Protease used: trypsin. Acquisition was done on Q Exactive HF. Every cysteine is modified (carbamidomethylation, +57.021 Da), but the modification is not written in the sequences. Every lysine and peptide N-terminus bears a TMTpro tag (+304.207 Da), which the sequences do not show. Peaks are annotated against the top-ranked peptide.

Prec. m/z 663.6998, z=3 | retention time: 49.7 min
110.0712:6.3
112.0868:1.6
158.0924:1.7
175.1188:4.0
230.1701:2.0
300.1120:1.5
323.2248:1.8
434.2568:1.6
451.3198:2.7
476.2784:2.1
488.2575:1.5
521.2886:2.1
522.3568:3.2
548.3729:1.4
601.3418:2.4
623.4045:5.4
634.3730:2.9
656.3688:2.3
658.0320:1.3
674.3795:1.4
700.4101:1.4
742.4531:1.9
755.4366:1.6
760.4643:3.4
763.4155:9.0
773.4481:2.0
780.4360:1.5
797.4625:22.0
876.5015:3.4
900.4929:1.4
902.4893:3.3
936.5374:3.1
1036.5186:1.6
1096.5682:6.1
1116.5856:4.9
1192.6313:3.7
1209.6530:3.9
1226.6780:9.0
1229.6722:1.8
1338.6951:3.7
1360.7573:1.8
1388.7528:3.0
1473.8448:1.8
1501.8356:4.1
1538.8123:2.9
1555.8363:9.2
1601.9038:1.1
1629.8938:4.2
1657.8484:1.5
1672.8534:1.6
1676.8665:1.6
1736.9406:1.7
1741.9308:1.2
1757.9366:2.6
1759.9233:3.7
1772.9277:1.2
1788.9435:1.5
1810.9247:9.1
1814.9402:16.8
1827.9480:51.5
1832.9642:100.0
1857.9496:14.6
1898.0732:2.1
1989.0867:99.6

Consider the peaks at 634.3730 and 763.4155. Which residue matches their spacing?
Difference 129.0425, in line with glutamate (E) (residue mass 129.0426).

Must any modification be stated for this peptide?
No, there is none to report.

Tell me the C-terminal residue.
R, that is, arginine.

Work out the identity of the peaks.
imm R-NH3 (112.0868), y_1-NH3 (158.0924), y_1 (175.1188), b_1 (434.2568), y_4 (488.2575), b_2 (521.2886), y_5 (601.3418), b_3 (634.3730), y_6 (700.4101), b_4 (763.4155), y_7-NH3 (780.4360), y_7 (797.4625), b_5 (876.5015), y_8-NH3 (936.5374), y_9-NH3 (1096.5682), b_7 (1192.6313), y_10-NH3 (1209.6530), y_10 (1226.6780), y_11-NH3 (1338.6951), a_9 (1360.7573), b_9 (1388.7528), a_10 (1473.8448), b_10 (1501.8356), y_13-NH3 (1538.8123), y_13 (1555.8363), a_11 (1601.9038), b_11 (1629.8938), p (1989.0867)

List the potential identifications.
  ESLELCRPVLQQGR (0.99)

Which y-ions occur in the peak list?
y1, y4, y5, y6, y7, y10 and y13.

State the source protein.
Clathrin heavy chain 1 (Cltc, P11442), residues 431 to 444.

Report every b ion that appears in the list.
b1, b2, b3, b4, b5, b7, b9, b10 and b11.

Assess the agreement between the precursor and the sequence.
We calculate m/z 663.7005, so the error is -1.1 ppm.